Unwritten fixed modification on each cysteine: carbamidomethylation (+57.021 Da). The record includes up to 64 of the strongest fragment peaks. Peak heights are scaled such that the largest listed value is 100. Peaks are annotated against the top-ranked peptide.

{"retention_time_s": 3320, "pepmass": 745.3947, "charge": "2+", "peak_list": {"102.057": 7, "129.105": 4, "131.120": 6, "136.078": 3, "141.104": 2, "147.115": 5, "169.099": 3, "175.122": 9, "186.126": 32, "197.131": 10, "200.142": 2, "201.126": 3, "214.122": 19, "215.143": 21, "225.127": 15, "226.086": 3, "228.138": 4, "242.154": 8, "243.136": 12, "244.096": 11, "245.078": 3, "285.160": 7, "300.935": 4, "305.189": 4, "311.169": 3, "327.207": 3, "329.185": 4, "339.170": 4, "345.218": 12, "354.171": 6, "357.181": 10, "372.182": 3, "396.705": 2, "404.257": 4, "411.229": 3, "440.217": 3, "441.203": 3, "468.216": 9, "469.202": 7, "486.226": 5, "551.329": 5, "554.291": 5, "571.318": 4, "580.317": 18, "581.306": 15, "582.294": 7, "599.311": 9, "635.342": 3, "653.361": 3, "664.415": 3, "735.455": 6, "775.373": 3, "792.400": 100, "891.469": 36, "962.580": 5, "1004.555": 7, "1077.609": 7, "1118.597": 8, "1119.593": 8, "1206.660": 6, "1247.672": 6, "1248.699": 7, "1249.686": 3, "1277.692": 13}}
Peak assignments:
175.12,y1
580.32,y4
792.40,y6
396.71,y6 2+
891.47,y7
1004.56,y8
1118.60,y9
243.14,b2
372.18,b3
486.23,b4
599.31,b5
775.37,y6-NH3
225.13,b2-H2O
354.17,b3-H2O
468.22,b4-H2O
469.20,b4-NH3
581.31,b5-H2O
102.06,a1
215.14,a2
571.32,a5
197.13,int VP
200.14,int NL-CO
226.09,int EN-H2O
228.14,int NL
244.10,int EN
327.21,int NLV
339.17,int LEN-H2O
357.18,int LEN
136.08,imm. Y
1119.59,y9 iso1
What it could be:
  ELENLVPDYLER (99%)
Mods: none
Formula: C66H104N16O23
Precursor mass error: +19.3 ppm
Share of listed intensity explained: 63%
Backbone bonds with an ion: 7 of 11
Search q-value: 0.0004
Organism: Carnobacterium divergens
Neutral mass: 1488.775 Da
Residues whose order the peaks leave open: E1-L2, P7-D8, Y9-E11
Probable second peptide in the scan: NVAEDGGIALFVGTK (2+, m/z 745.90): y1 147.12, b2 214.12, b3 285.16, y3 305.19, y4 404.26, y5 551.33, y6 664.42, y7 735.46, y10 962.58, y11 1077.61, y12 1206.66, y13 1277.69

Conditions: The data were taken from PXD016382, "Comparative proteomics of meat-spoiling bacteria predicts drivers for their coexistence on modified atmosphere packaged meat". The sample: material: bacterial cells; medium: meat simulation medium; time: exponential growth phase. The peptides come from proteins digested with trypsin. These are HCD spectra acquired on Q Exactive HF-X.